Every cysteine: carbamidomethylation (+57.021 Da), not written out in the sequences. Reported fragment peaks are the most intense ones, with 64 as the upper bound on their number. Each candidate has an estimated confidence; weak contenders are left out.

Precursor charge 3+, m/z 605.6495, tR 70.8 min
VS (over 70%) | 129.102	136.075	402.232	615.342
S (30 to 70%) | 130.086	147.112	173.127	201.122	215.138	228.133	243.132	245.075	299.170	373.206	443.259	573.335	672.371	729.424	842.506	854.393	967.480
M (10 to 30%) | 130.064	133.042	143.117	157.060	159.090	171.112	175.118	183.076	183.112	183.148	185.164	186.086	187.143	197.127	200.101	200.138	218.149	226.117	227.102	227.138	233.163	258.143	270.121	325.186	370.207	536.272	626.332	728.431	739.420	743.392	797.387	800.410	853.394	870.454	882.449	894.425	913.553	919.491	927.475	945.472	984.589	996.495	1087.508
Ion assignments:
147.112 → y1
218.149 → y2
402.232 → y4
615.342 → y7
728.431 → y8
945.472 → y10
200.101 → b2
626.332 → b7
739.420 → b8
370.207 → b8^2+
870.454 → b9
927.475 → b10
1087.508 → b11
129.102 → y1-18
130.086 → y1-17
200.138 → y2-18
201.122 → y2-17
299.170 → y7-18^2+
183.076 → b2-17
228.133 → int IGG
133.042 → immonium C(cam)
Ranking:
1. AQGGRGVLMGCIGGVPSAK | 99%
Modifications: only the fixed ones
Molecular formula: C75H131N25O23S2
Calculated mass: 1813.9291 Da
Bond coverage: 10 of 18
Observed mass: 1813.927 Da
Order not shown by the fragments: A1-Q2, G3-V7, G13-V15, P16-S17

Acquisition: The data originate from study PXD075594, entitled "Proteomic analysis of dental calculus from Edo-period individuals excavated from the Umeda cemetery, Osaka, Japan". Palaeoproteomic analysis of dental calculus from premodern commoners buried in an urban cemetery, used to identify dietary proteins and assess the accessibility of food items. Calculus from each individual was extracted separately, and EDTA and pellet fractions were analysed by LC-MS/MS alongside bone collagen stable isotope analysis. Recorded for this sample: organism: Homo sapiens; material: dental calculus (archaeological). The sample was digested using trypsin. The instrument in this experiment was Q Exactive Plus; ions were fragmented by HCD.